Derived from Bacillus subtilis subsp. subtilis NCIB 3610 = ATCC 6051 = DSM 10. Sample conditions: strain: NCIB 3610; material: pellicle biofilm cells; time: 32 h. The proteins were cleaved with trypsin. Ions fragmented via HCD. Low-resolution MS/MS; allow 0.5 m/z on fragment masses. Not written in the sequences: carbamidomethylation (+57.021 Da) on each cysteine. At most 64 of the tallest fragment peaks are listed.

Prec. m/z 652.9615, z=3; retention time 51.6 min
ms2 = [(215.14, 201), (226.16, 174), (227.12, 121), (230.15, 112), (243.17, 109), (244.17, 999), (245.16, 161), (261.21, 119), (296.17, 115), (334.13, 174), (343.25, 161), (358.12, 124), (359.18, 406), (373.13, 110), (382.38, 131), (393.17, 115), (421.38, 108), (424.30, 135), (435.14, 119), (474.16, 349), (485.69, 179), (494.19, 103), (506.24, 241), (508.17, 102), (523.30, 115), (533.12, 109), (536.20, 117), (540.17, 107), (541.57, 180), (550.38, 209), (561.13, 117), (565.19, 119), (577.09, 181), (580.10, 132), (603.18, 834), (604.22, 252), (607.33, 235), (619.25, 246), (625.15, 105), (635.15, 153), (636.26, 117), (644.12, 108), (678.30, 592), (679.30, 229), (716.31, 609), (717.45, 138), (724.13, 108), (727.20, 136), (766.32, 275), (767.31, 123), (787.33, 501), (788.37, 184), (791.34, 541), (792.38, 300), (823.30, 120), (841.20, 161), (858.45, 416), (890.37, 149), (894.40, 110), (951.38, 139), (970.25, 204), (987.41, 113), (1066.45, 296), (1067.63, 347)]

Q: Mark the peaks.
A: {"359.18": "y(3) +ALR", "474.16": "y(4) +D", "603.18": "y(5) +E", "716.31": "y(6) +I", "787.33": "y(7) +A", "858.45": "y(8) +A", "987.41": "y(9) +E", "494.19": "y(9)^2+", "334.13": "b(2) +M[Oxidation]W", "435.14": "b(3) +T", "727.20": "b(5) +YE", "841.20": "b(6) +N", "970.25": "b(7) +E", "580.10": "b(4)-H2O", "550.38": "b(8)^2+ or y(10)-NH3^2+", "604.22": "y(5) M+1", "717.45": "y(6) M+1", "788.37": "y(7) M+1"}

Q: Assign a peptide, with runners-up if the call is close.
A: M[Oxidation]WTYENEEAAIEDALR
Match confidence: 99%

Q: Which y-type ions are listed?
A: y3, y4, y5, y6, y7, y8 and y9.

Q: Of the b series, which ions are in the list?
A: b2, b3, b5, b6 and b7.